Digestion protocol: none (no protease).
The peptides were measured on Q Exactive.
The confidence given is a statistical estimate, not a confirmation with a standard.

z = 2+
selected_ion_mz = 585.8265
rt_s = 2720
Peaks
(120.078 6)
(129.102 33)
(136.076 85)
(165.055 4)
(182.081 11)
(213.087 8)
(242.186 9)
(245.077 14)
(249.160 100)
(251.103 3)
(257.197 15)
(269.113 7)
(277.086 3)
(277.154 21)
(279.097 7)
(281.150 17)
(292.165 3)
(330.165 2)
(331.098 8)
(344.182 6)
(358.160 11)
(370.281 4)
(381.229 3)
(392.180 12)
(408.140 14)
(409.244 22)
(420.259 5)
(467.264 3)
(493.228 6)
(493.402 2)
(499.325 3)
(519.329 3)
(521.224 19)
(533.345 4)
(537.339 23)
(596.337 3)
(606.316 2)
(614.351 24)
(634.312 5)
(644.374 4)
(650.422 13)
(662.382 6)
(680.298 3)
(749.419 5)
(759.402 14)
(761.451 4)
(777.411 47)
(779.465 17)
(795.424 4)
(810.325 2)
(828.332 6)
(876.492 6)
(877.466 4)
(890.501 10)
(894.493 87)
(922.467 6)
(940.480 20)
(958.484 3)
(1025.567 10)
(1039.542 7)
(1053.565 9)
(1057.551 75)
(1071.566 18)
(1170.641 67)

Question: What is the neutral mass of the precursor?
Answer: Applying (m/z − 1.00728) × 2 yields 1169.638 Da.

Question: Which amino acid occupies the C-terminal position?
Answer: The residue is valine (V).

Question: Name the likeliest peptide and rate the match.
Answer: LYDEIKKYV
Match probability: 0.99

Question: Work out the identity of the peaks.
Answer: Y immonium at 136.076, IK internal at 242.186, DE internal at 245.077, a2 at 249.160, YD-28 internal at 251.103, KK internal at 257.197, b2 at 277.154, YD internal at 279.097, y2 at 281.150, KY internal at 292.165, DEI internal at 358.160, IKK internal at 370.281, y6-18^2+ at 381.229, b3 at 392.180, YDE internal at 408.140, y3 at 409.244, KKY internal at 420.259, a4 at 493.228, EIKK internal at 499.325, y4-18 at 519.329, b4 at 521.224, IKKY internal at 533.345, y4 at 537.339, a5 at 606.316, b5 at 634.312, y5 at 650.422, y6-18 at 761.451, y6 at 779.465, y7-17 at 877.466, b7 at 890.501, y7 at 894.493, a8 at 1025.567, y8-18 at 1039.542, b8 at 1053.565, y8 at 1057.551, prec at 1170.641

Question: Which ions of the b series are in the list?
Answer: b2, b3, b4, b5, b7 and b8.

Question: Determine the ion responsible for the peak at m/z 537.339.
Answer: The peak at m/z 537.339 is y4: the last 4 residues (KKYV), charge 1+.

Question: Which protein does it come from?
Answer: ADP/ATP translocase 1 (SLC25A4, P12235), residues 290 to 298.

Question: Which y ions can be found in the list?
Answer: y2, y3, y4, y5, y6, y7 and y8.